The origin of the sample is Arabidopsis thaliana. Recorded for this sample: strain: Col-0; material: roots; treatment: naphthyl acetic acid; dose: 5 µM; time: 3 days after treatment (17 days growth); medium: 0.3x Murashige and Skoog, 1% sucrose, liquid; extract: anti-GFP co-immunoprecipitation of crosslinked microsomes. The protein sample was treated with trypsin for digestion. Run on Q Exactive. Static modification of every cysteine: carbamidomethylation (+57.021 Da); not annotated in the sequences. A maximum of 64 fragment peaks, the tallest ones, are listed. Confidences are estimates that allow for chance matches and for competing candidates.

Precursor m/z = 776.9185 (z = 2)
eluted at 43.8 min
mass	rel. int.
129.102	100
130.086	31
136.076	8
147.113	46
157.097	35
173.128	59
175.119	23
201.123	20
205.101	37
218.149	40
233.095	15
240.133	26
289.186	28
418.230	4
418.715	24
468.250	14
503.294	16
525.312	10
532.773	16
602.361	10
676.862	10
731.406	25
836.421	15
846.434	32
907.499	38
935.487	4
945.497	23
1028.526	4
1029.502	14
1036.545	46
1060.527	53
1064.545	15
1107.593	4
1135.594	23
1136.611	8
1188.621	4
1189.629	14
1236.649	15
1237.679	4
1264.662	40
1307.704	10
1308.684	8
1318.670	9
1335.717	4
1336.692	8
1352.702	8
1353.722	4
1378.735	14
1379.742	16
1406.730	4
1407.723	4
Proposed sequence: SLPARPGIDEVEAAK
Confidence: firm
Precursor error: -2.1 ppm
Intensity explained: 53%
Cleavages seen: 8 of 14
Matched peaks:
129.102 y1-H2O
130.086 y1-NH3
147.113 y1
173.128 a2
201.123 b2
218.149 y2
289.186 y3
418.230 y4
525.312 b5
676.862 y13²⁺
907.499 b9
1028.526 y10
1036.545 b10
1135.594 b11
1264.662 b12
1318.670 b13-NH3
1352.702 y13
1378.735 a14
1379.742 a14 13C
1406.730 b14
1407.723 b14 13C